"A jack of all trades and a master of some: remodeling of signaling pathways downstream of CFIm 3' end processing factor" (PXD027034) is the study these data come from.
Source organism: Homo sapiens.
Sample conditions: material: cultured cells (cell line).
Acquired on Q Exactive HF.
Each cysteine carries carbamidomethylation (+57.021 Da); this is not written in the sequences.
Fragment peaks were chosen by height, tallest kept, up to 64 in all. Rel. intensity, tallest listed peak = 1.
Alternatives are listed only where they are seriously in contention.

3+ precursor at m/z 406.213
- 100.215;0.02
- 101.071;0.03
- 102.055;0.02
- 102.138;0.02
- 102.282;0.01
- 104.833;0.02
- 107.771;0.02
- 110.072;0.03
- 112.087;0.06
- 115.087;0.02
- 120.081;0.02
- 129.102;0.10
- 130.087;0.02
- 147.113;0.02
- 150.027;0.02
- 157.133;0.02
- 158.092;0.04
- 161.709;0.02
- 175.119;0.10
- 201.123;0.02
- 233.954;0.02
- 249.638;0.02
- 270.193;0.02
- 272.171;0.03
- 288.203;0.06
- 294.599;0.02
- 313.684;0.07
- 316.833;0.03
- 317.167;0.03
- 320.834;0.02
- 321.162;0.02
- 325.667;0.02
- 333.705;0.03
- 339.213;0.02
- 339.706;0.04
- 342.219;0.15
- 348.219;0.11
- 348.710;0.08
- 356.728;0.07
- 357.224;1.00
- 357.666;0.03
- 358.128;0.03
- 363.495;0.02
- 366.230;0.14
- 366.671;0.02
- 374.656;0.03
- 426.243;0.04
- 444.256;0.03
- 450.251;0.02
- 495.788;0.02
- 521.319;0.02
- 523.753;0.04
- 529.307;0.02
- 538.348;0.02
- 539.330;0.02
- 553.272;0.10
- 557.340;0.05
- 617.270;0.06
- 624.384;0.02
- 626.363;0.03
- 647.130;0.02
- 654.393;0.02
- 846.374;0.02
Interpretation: none found